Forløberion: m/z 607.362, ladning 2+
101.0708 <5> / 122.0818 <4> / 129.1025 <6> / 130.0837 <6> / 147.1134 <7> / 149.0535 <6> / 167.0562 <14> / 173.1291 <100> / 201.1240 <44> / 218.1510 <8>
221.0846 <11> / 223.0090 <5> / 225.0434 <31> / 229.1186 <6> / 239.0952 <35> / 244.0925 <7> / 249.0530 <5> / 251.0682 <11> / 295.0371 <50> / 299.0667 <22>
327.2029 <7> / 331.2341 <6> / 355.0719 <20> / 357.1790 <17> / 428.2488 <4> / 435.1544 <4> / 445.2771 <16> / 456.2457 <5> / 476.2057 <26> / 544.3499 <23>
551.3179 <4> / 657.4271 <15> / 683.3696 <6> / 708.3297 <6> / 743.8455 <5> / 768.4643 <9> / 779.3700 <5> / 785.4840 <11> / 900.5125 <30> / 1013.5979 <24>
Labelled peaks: 147.11 [y1+ +K], 218.15 [y2+ +A], 331.23 [y3+ +L], 445.28 [y4+ +N], 544.35 [y5+ +V], 657.43 [y6+ +I], 785.48 [y7+ +Q], 900.51 [y8+ +D], 1013.60 [y9+ +L], 201.12 [b2+ +SI], 129.10 [y1-H2O+], 130.08 [y1-NH3+], 428.25 [y4-NH3+], 768.46 [y7-NH3+], 173.13 [a2+], 229.12 [internal LD], 244.09 [internal DQ], 327.20 [internal IVN], 357.18 [internal LDQ], 456.25 [internal DQIV], 101.07 [Imm-Q]
Putative peptide: SILDQIVNLAK
Confidence: very high
Modified residues: none | Molecular formula: C54H96N14O17 | Share of listed intensity explained: 57% | Backbone bonds with an ion: 9 of 10 | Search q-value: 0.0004 | Protein's organism: Paramecium tetraurelia | Precursor neutral mass: 1212.709 Da

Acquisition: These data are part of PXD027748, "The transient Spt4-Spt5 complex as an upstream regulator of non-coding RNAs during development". The biological source of the sample is Paramecium tetraurelia. Experimental condition: material: whole-cell extract; time: beginning of sexual cycle (meiosis); medium: WGP medium, then starved; extract: anti-FLAG immunoprecipitate. Digestion: trypsin. Mass spectrometer used: Q Exactive.